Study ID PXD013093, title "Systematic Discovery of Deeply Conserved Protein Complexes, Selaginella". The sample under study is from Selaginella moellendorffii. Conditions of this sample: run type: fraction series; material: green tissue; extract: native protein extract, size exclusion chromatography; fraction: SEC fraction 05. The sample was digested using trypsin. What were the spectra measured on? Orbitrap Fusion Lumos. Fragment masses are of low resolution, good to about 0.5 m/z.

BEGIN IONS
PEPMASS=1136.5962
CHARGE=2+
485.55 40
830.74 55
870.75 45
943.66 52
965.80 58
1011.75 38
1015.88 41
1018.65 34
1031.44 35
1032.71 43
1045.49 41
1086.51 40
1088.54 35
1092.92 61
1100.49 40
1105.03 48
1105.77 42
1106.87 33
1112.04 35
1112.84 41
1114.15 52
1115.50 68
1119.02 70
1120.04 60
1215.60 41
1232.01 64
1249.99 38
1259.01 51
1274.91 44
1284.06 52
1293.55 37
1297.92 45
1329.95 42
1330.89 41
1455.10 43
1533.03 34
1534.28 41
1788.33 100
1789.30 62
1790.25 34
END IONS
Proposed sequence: [Acetyl]-TVASTASGLLAM[Oxidation]LQEQQPQLK
Certainty: good
Modifications: acetylation on the N-terminus and oxidation on M12
Elemental formula: C97H166N26O34S
Theoretical neutral mass: 2271.1780 Da
Error: -0.1 ppm
Share of listed intensity explained: 32%
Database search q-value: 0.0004
Residues whose order the peaks leave open: T1-V2, A3-L9, E15-Q17, P18-K21
Annotated peaks:
m/z 1788.33: b17
m/z 1789.30: b17 iso1
m/z 830.74: b9
m/z 943.66: b10
m/z 1259.01: y10
m/z 870.75: y7
m/z 1274.91: b13
m/z 1329.95: y11
m/z 1330.89: y11 iso1
m/z 1015.88: y19++
m/z 485.55: y4
m/z 1112.04: y9